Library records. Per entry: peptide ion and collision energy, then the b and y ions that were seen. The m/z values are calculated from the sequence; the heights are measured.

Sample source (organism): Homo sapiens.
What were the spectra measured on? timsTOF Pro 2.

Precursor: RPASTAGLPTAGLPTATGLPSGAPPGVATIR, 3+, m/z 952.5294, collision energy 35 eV
389.251 [0.504] y(3)+
405.745 [0.630] y(8)++
512.283 [0.417] b(11)++
561.817 [1.000] y(12)++
597.336 [0.512] b(13)++
646.870 [0.512] y(14)++
696.386 [0.472] b(15)++
697.394 [0.630] y(15)++
713.430 [0.488] y(7)+
731.904 [0.559] b(16)++
732.912 [0.536] y(16)++
754.421 [0.638] b(8)+
782.428 [0.520] b(17)++
810.483 [0.866] y(8)+
810.939 [0.433] b(18)++
831.962 [0.299] y(18)++
867.481 [0.693] b(19)++
881.520 [0.488] y(9)+
917.015 [0.346] y(20)++
938.542 [0.189] y(10)+
952.521 [0.851] b(10)+
952.534 [0.638] y(21)++
988.034 [0.480] b(22)++
1023.553 [0.339] b(23)++
1023.558 [0.653] b(11)+
1025.574 [0.268] y(11)+
1051.584 [0.299] y(23)++
1122.627 [0.417] y(12)+
1235.711 [0.102] y(13)+
1341.235 [0.299] b(30)++
1464.817 [0.197] y(16)+
1563.849 [0.079] b(17)+

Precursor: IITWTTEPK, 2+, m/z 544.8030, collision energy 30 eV
227.175 [0.141] b(2)+
244.166 [0.149] y(2)+
328.223 [0.129] b(3)+
373.208 [0.126] y(3)+
474.256 [0.259] y(4)+
575.304 [0.674] y(5)+
761.383 [0.321] y(6)+
845.440 [0.039] b(7)+
862.430 [1.000] y(7)+
975.515 [0.206] y(8)+

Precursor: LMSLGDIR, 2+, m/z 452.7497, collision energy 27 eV
288.203 [0.162] y(2)+
445.248 [0.138] b(4)+
460.251 [0.345] y(4)+
502.269 [0.318] b(5)+
573.336 [0.174] y(5)+
660.367 [1.000] y(6)+
791.408 [0.385] y(7)+

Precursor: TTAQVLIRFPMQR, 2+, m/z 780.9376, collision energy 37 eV
501.267 [0.427] b(5)+
531.271 [0.686] y(4)+
614.351 [0.112] b(6)+
678.339 [0.225] y(5)+
834.440 [0.472] y(6)+
883.536 [0.112] b(8)+
1030.604 [1.000] b(9)+
1358.773 [0.270] y(11)+

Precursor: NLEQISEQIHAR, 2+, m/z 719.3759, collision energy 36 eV
357.177 [0.216] b(3)+
383.215 [0.152] y(3)+
485.235 [0.528] b(4)+
496.299 [0.260] y(4)+
598.320 [0.104] b(5)+
624.358 [0.227] y(5)+
685.352 [0.037] b(6)+
753.400 [0.364] y(6)+
814.394 [0.041] b(7)+
840.432 [1.000] y(7)+
942.453 [0.112] b(8)+
953.516 [0.420] y(8)+
1055.537 [0.167] b(9)+
1081.575 [0.398] y(9)+
1192.596 [0.234] b(10)+
1210.617 [0.041] y(10)+

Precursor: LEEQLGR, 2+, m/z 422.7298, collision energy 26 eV
232.140 [0.041] y(2)+
243.134 [0.070] b(2)+
345.224 [0.039] y(3)+
372.177 [0.059] b(3)+
473.283 [0.216] y(4)+
500.235 [0.078] b(4)+
602.326 [1.000] y(5)+
670.341 [0.062] b(6)+
731.368 [0.558] y(6)+

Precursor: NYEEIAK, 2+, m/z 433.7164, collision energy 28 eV
278.114 [0.179] b(2)+
407.156 [0.183] b(3)+
460.277 [0.223] y(4)+
536.199 [0.288] b(4)+
589.319 [1.000] y(5)+
752.383 [0.245] y(6)+

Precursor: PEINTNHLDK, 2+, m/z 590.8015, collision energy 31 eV
227.103 [0.428] b(2)+
262.140 [0.128] y(2)+
340.187 [0.050] b(3)+
375.224 [0.209] y(3)+
454.230 [0.133] b(4)+
512.283 [0.196] y(4)+
555.277 [0.113] b(5)+
626.326 [0.191] y(5)+
669.320 [0.252] b(6)+
727.373 [0.140] y(6)+
806.379 [0.108] b(7)+
841.416 [0.173] y(7)+
919.463 [0.146] b(8)+
954.500 [1.000] y(8)+
1034.490 [0.023] b(9)+
1083.543 [0.149] y(9)+

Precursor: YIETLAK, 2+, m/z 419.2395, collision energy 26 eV
218.150 [0.128] y(2)+
277.155 [0.272] b(2)+
331.234 [0.215] y(3)+
406.197 [0.212] b(3)+
432.282 [0.130] y(4)+
507.245 [0.123] b(4)+
561.324 [1.000] y(5)+
620.329 [0.094] b(5)+
674.408 [0.580] y(6)+
691.366 [0.114] b(6)+

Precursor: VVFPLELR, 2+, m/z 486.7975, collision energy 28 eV
199.144 [0.119] b(2)+
288.203 [0.137] y(2)+
346.213 [0.038] b(3)+
417.246 [0.170] y(3)+
443.265 [0.097] b(4)+
530.330 [0.175] y(4)+
627.382 [1.000] y(5)+
774.451 [0.783] y(6)+
873.519 [0.102] y(7)+